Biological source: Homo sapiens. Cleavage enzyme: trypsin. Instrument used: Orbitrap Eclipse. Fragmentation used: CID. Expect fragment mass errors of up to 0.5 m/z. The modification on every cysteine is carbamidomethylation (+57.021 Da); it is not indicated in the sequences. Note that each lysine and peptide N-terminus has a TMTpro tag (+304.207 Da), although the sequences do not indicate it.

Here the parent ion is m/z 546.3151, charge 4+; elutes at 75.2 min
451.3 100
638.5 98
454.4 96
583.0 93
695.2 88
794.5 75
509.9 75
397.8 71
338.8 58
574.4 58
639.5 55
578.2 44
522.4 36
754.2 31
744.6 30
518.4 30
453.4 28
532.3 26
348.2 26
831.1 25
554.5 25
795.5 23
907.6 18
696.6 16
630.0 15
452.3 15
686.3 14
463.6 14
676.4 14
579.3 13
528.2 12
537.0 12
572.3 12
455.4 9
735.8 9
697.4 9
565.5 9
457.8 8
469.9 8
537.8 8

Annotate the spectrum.
- y4^2, 338.8
- y1, 451.3
- y1 13C, 452.3
- y6^2, 453.4
- y7^2, 509.9
- y2, 522.4
- b2, 532.3
- y8^2, 574.4
- b7^2, 583.0
- y9^2, 638.5
- y4, 676.4
- y10^2, 695.2
- y11^2, 744.6
- b10^2, 754.2
- b4, 794.5
- b4 13C, 795.5
- b12^2, 831.1
- b5, 907.6

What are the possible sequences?
NIYVLQELDNPGAK (almost certain)

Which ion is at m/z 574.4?
The signal at m/z 574.4 is annotated y8^2: the last 8 residues (ELDNPGAK), charge 2+.

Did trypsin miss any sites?
Zero missed sites.